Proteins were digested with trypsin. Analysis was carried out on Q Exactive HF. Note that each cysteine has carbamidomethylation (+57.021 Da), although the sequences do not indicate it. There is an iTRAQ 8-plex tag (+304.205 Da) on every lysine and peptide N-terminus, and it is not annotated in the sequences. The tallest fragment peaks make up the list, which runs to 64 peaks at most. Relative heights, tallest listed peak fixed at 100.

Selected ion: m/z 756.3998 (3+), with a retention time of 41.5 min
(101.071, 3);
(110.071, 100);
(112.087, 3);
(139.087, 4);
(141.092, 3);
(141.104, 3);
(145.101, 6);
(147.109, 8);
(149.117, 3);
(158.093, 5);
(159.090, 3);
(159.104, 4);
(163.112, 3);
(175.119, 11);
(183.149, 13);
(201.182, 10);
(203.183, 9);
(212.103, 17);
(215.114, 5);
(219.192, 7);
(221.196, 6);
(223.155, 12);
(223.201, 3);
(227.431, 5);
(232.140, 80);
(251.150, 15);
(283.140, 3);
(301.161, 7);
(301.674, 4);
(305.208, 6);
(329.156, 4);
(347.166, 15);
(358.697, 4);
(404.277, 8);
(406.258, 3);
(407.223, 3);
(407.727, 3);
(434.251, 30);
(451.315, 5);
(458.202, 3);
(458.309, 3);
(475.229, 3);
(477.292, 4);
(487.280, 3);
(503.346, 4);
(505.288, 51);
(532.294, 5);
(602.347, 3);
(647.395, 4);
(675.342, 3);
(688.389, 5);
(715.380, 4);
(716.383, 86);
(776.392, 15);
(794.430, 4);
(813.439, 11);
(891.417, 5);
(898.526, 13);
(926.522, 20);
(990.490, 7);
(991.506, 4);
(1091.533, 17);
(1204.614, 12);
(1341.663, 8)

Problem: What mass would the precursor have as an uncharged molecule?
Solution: M = (m/z − 1.00728) × 3 = 2266.178 Da.

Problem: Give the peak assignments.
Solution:
y(1) +R: 175.119
y(2) +G: 232.140
y(3) +N[Deamidated]: 347.166
y(4) +Q: 475.229
y(6) +SL: 675.342
y(7) +T: 776.392
y(8) +D: 891.417
y(9) +V: 990.490
y(10) +T: 1091.533
y(11) +L: 1204.614
y(12) +H: 1341.663
b(1) +E: 434.251
b(2) +A: 505.288
b(3) +P: 602.347
b(4) +N: 716.383
b(5) +P: 813.439
b(6) +I: 926.522
b(7)++ +H: 532.294
y(1)-NH3: 158.093
y(2)-NH3: 215.114
y(3)-H2O: 329.156
y(4)-NH3: 458.202
b(2)-H2O: 487.280
a(1): 406.258
a(2): 477.292
a(4): 688.389
a(6): 898.526
internal-PN: 212.103
internal-IH-CO: 223.155
internal-IH: 251.150
internal-APN: 283.140
imm Q: 101.071
imm H: 110.071
imm R-NH3: 112.087

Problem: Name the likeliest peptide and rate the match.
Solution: EAPNPIHLTVDTSLQN[Deamidated]GR (99%)

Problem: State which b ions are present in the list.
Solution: b1, b2, b3, b4, b5, b6 and b7.